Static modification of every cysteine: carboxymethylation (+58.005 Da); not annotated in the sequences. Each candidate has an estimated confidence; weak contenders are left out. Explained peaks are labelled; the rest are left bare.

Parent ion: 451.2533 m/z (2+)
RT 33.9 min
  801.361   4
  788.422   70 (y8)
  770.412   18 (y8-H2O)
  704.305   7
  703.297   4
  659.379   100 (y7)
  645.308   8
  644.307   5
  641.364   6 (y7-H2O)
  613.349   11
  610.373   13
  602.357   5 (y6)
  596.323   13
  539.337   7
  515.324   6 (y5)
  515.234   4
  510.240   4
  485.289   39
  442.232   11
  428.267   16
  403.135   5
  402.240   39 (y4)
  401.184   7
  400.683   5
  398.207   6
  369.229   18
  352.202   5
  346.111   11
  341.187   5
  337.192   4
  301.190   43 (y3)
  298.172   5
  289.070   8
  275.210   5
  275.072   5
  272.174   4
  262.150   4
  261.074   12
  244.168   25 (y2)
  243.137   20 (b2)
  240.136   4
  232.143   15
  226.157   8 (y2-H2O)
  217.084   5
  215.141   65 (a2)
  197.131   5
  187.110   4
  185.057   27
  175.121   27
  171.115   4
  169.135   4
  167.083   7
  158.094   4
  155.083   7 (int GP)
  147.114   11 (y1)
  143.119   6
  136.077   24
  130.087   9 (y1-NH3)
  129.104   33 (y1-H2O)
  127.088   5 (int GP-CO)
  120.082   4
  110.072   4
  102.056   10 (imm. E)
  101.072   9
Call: IEGSITGPK
Reliability: 99%
PTMs: none; Chemical formula: C39H68N10O14; Calculated mass: 900.4916 Da; Mass error: +0.4 ppm; Explained intensity: 54%

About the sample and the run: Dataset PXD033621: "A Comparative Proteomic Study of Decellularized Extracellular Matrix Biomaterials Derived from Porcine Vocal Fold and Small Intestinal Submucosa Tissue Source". Taxonomy: Sus scrofa. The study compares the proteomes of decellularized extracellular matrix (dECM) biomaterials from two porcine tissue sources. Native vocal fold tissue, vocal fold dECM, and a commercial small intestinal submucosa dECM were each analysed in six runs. Sample conditions: material: small intestinal submucosa; treatment: decellularized (commercial). Proteolytic enzyme: trypsin. Spectra were acquired on Orbitrap Fusion.